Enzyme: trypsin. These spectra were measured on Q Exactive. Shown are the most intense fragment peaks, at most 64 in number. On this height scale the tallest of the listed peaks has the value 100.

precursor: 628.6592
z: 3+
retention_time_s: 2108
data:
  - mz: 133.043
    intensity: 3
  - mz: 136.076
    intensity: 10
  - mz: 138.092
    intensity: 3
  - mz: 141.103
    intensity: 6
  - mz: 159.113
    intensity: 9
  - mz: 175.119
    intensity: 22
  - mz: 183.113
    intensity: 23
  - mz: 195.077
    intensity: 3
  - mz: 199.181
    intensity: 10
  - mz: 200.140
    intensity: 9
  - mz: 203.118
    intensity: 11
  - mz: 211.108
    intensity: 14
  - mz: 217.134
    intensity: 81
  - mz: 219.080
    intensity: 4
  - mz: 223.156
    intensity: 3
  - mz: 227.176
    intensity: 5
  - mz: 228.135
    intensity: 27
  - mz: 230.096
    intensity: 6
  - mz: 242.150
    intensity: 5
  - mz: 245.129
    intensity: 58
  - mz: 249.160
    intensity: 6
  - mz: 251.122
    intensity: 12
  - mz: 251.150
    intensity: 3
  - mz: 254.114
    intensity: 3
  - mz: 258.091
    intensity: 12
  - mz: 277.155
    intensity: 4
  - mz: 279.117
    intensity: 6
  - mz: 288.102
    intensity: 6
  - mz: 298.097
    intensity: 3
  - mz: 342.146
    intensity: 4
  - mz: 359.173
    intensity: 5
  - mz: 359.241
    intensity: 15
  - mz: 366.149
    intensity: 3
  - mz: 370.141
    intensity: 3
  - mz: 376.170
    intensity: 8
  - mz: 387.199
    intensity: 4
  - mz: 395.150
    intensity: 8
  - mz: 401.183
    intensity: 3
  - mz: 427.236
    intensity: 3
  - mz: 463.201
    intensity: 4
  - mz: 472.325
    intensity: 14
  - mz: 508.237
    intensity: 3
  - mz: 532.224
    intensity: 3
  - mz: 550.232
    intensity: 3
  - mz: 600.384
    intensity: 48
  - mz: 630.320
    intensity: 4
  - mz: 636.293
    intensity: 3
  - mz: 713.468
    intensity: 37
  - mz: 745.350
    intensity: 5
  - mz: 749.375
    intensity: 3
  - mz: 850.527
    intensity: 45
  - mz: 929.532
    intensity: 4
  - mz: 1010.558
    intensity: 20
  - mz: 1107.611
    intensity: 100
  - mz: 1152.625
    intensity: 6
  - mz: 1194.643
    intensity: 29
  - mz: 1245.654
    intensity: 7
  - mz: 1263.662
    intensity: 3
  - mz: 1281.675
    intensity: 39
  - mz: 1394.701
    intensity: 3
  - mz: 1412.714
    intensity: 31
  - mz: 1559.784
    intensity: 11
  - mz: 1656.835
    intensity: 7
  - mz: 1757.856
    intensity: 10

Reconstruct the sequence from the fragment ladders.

The neutral mass is 1882.956 Da for the 3+ precursor at m/z 628.6592.

y series | from C-terminus | start H2O + H+ (19.018):
y1 175.119: +156.101 = R
y3 359.241: +184.122 = a mass that would fit A + L/I
y4 472.325: +113.084 = L/I
y5 600.384: +128.059 = Q
y6 713.468: +113.084 = L/I
y7 850.527: +137.059 = H
y8 1010.558: +160.031 = C(+57.02)
y9 1107.611: +97.053 = P
y10 1194.643: +87.032 = S
y11 1281.675: +87.032 = S
y12 1412.714: +131.039 = M
y13 1559.784: +147.070 = F
y14 1656.835: +97.051 = P
The whole peptide (MH+) lies 227.13 above the last y ion, matching a mass that would fit A + R, or L/I + N, or Q + V

Sequence with mass gaps: <gap 227.13>PFMSSPC[Carbamidomethyl]HLQL<gap 184.122>R. I and L are not distinguished.

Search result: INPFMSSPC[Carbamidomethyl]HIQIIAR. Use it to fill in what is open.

The gap of 227.13 is IN, calculated 227.127.
The gap of 184.122 is IA, calculated 184.121.
The whole peptide comes to 1882.955 Da, against 1882.956 measured.

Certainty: 99%
Assigned peaks:
y9 1107.61
internal-PF-CO 217.13
internal-PF 245.13
y5 600.38
y7 850.53
y11 1281.68
y6 713.47
y12 1412.71
y10 1194.64
b2 228.14
y1 175.12
y8 1010.56
y3 359.24
b2-NH3 211.11
y4 472.33
internal-PC[Carbamidomethyl] 258.09
internal-FM-CO 251.12
y13 1559.78
internal-II-CO 199.18
a2 200.14
internal-PFM 376.17
internal-PC[Carbamidomethyl]H 395.15
y14 1656.84
internal-FM 279.12
internal-PC[Carbamidomethyl]-CO 230.10
internal-NPF 359.17
internal-II 227.18
internal-IQ 242.15
internal-MS 219.08
internal-PFMS 463.20
internal-PC[Carbamidomethyl]HIQ 636.29
y11-H2O 1263.66
internal-PC[Carbamidomethyl]HIQI 749.38
imm C(cam) 133.04
internal-FMS 366.15
internal-C[Carbamidomethyl]H 298.10
internal-HI 251.15
internal-PFMSS 550.23
internal-PC[Carbamidomethyl]HI 508.24
internal-HI-CO 223.16
y12-H2O 1394.70